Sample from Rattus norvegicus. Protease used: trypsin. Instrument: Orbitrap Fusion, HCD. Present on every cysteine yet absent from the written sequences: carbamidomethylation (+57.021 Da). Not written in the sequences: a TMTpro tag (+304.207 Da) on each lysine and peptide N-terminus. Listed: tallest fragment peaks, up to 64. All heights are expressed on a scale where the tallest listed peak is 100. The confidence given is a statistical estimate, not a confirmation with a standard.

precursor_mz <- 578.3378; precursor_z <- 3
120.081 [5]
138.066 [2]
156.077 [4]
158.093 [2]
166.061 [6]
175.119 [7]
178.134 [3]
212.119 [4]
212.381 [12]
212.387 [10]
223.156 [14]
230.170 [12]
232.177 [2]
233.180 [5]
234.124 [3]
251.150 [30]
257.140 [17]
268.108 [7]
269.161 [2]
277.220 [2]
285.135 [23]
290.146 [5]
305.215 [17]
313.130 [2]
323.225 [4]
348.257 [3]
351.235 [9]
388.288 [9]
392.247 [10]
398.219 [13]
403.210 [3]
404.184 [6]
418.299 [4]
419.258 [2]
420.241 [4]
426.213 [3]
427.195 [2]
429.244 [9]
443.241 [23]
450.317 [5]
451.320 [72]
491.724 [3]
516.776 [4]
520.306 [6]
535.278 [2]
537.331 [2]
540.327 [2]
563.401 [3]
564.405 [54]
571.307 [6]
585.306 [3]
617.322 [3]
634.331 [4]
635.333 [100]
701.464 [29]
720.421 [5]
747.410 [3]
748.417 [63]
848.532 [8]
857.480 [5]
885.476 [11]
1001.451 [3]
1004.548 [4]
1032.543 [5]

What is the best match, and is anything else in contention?
SQDLHFHLK
P(correct): 99%

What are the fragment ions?
- imm F, 120.081
- LH-CO internal, 223.156
- LH internal, 251.150
- HF-CO internal, 257.140
- HF internal, 285.135
- cleaved tag, 305.215
- y(3)²⁺, 351.235
- b(1), 392.247
- LHF internal, 398.219
- b(5)²⁺, 443.241
- y(1), 451.320
- b(6)²⁺, 516.776
- b(2), 520.306
- LHFH internal, 535.278
- y(2), 564.405
- b(7)²⁺, 585.306
- b(3)-H2O, 617.322
- b(3), 635.333
- y(3), 701.464
- a(4), 720.421
- b(4), 748.417
- y(4), 848.532
- a(5), 857.480
- b(5), 885.476
- a(6), 1004.548
- b(6), 1032.543